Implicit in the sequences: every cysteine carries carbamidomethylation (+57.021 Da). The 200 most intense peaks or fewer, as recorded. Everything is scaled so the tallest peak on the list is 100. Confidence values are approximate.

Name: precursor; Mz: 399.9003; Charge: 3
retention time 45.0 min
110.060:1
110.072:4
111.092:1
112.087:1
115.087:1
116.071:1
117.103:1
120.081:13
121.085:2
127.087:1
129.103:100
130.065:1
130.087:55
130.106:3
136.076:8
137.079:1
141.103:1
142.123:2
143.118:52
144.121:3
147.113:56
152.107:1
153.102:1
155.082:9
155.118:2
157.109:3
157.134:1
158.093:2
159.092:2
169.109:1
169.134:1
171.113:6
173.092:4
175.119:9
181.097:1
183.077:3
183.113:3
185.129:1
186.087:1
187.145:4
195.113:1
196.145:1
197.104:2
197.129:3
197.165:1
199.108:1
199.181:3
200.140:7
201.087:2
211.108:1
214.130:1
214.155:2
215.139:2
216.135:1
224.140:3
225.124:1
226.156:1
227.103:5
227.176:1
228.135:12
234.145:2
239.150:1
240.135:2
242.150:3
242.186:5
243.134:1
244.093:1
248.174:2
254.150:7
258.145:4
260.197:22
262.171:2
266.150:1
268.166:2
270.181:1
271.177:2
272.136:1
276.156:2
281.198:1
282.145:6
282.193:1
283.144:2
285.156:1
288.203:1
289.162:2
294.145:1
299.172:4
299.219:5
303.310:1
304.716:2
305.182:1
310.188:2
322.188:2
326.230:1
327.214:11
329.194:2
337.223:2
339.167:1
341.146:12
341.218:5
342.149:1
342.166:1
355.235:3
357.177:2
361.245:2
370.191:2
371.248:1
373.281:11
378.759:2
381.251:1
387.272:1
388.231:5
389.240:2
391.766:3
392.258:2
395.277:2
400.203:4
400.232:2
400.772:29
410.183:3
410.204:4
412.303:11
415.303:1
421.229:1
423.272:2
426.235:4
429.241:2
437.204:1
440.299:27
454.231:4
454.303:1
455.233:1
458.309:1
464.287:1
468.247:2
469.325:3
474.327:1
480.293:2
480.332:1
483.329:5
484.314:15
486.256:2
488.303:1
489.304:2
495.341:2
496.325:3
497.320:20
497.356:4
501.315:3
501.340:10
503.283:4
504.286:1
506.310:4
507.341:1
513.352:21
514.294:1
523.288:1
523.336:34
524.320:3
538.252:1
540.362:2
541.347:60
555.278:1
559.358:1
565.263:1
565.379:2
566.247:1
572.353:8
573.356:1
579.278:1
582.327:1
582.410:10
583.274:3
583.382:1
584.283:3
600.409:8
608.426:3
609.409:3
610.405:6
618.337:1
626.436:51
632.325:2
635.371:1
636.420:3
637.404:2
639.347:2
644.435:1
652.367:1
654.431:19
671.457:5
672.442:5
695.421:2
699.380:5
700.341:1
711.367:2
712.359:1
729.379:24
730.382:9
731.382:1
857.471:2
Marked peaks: y1 at 147.113, y2 at 276.156, y3 at 389.240, y4 at 503.283, y5 at 632.325, y6 at 729.379, y7 at 857.471, y7^2 at 429.241, y9^2 at 514.294, b2 at 171.113, b3 at 228.135, b4 at 341.218, y1-H2O at 129.103, y1-NH3 at 130.087, y2-H2O at 258.145, y4-NH3 at 486.256, y6-H2O at 711.367, y6-NH3 at 712.359, b2-H2O at 153.102, b5-H2O^2 at 226.156, a2 at 143.118, a3 at 200.140, int ENL-H2O at 339.167, int PEN at 341.146, int ENL at 357.177, int PENL at 454.231, int PENLE at 583.274, y1-H2O+i at 130.106, a2+i at 144.121, int PEN+i at 342.149, int PENL+i at 455.233, y4+i at 504.286, y6+i at 730.382, y6+2i at 731.382
Hits:
  GLGLKPENLEK | 0.99
Mods: none; Formula: C53H92N14O17; Error: +2.2 ppm; Explained intensity: 35%; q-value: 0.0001; From protein: Lysophosphatidylcholine acyltransferase 1 (Lpcat1, Q3TFD2); Protein positions: 340-350; Residues the ladder does not order: G1-L2

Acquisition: Derived from Mus musculus. The peptides result from digestion with trypsin. Spectra were recorded on Q Exactive HF using HCD fragmentation.